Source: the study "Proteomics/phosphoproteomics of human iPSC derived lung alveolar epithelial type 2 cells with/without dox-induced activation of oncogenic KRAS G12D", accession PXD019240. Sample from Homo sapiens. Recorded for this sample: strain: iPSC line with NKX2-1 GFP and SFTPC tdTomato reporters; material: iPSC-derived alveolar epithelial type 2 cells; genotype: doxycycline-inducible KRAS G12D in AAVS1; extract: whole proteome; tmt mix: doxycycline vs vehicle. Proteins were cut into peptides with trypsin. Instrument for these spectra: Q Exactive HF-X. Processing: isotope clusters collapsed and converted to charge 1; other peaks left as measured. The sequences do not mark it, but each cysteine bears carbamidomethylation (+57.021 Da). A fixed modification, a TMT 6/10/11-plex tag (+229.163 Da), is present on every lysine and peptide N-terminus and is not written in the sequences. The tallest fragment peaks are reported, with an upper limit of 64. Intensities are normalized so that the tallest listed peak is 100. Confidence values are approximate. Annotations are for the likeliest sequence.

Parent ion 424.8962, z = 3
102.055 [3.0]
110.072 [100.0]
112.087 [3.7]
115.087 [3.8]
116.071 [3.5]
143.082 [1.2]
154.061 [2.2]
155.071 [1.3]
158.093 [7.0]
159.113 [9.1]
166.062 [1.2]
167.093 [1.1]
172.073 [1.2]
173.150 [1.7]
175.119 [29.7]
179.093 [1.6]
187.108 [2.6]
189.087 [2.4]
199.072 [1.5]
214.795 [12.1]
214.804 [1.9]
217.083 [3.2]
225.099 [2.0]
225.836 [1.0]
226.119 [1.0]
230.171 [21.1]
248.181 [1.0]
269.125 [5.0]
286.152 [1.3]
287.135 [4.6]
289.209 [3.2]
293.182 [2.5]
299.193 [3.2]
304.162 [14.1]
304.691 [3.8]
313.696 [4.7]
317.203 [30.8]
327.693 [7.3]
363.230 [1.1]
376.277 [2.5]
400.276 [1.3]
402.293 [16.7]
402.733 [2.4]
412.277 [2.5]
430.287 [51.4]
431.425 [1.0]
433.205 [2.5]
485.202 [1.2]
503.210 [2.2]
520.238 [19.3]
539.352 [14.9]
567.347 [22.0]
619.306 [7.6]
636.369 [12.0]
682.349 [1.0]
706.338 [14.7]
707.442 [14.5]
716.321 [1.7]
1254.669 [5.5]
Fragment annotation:
| m/z | ion |
|---|---|
| 175.119 | y1 +R |
| 304.162 | y2 +E |
| 433.205 | y3 +E |
| 520.238 | y4 +S |
| 619.306 | y5 +V |
| 706.338 | y6 +S |
| 317.203 | b1 +S |
| 430.287 | b2 +L |
| 567.347 | b3 +H |
| 327.693 | b4(2+) +S |
| 158.093 | y1-NH3 |
| 286.152 | y2-H2O |
| 287.135 | y2-NH3 |
| 503.210 | y4-NH3 |
| 412.277 | b2-H2O |
| 636.369 | b4-H2O |
| 289.209 | a1 |
| 402.293 | a2 |
| 539.352 | a3 |
| 159.113 | internal SV-CO |
| 187.108 | internal SV |
| 189.087 | internal SE-CO |
| 199.072 | internal SE-H2O |
| 217.083 | internal SE |
| 225.099 | internal HS |
| 102.055 | imm E |
| 110.072 | imm H |
| 112.087 | imm R-NH3 |
| 230.171 | cleaved tag |
Ranked matches:
1) SLHSVSEER 99%
Modified residues: only the fixed ones | Precursor mass error: -0.4 ppm | Cleavages seen: 8 of 8 | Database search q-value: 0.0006 | Taxon: Homo sapiens | Observed mass: 1271.667 Da